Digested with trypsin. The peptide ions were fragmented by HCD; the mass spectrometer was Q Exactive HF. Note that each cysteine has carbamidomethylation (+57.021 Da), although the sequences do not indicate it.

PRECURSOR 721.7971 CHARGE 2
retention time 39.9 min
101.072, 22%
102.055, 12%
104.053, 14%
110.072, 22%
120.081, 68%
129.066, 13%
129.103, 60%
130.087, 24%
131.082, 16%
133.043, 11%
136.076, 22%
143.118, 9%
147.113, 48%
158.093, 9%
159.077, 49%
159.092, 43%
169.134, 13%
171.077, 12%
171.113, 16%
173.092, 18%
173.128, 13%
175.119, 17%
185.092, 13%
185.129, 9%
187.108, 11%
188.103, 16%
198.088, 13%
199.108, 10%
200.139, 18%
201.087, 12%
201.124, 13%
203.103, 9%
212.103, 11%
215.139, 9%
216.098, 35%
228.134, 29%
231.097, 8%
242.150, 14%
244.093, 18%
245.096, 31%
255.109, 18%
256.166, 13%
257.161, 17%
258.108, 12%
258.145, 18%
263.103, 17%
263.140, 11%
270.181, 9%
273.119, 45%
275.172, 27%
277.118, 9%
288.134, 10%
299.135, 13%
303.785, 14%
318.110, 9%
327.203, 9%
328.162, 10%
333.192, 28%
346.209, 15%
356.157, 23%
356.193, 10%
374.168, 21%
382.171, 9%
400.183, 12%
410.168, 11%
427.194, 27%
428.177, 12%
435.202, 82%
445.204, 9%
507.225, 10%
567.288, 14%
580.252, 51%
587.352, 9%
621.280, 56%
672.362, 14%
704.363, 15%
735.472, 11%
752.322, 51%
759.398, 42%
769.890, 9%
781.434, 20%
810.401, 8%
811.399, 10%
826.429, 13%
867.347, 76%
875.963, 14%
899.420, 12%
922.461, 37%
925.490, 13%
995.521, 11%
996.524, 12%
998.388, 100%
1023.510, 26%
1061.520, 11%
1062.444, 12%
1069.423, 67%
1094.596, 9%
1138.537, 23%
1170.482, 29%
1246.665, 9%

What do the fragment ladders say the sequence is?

The 2+ precursor at m/z 721.7971 corresponds to a neutral mass of 1441.580 Da.

y-ion ladder, read starting at the C-terminus, from H2O plus a proton (19.018):
y1 147.113: +128.095 = K
y2 275.172: +128.059 = Q
y3 435.202: +160.030 = C(+57.02)
y4 621.280: +186.078 = W
y5 752.322: +131.042 = M
y6 867.347: +115.025 = D
y7 998.388: +131.041 = M
y8 1069.423: +71.035 = A
y9 1170.482: +101.059 = T
Last y ion to MH+: 272.10 = a gap (residues unknown)

From the N-terminus, the b series, with one proton (1.007) as its origin:
b2 159.077: +158.070 = perhaps A + S, or G + T (order unknown)
b3 273.119: +114.042 = N
b4 374.168: +101.049 = T
b5 445.204: +71.036 = A

These singly charged ions give only part of the sequence: [158.070]NTAMDMWCQK.

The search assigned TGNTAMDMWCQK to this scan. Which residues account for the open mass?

158.070 Da is TG, whose residues add up to 158.069.
Its calculated mass is 1441.579 Da, and the precursor gives 1441.580.

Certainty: 99%
Fragment assignments:
* 101.072 = imm Q
* 104.053 = imm M
* 129.103 = y1-H2O
* 130.087 = y1-NH3
* 131.082 = a2
* 133.043 = imm C(cam)
* 147.113 = y1
* 159.077 = b2
* 159.092 = imm W
* 173.092 = int. TA
* 188.103 = int. NT-CO
* 198.088 = int. NT-H2O
* 216.098 = int. NT
* 255.109 = b3-H2O
* 257.161 = y2-H2O
* 258.145 = y2-NH3
* 273.119 = b3
* 275.172 = y2
* 318.110 = int. AMD
* 356.157 = b4-H2O
* 374.168 = b4
* 427.194 = b5-H2O
* 428.177 = b5-NH3
* 435.202 = y3
* 445.204 = b5
* 621.280 = y4
* 752.322 = y5
* 867.347 = y6
* 998.388 = y7
* 1069.423 = y8
* 1170.482 = y9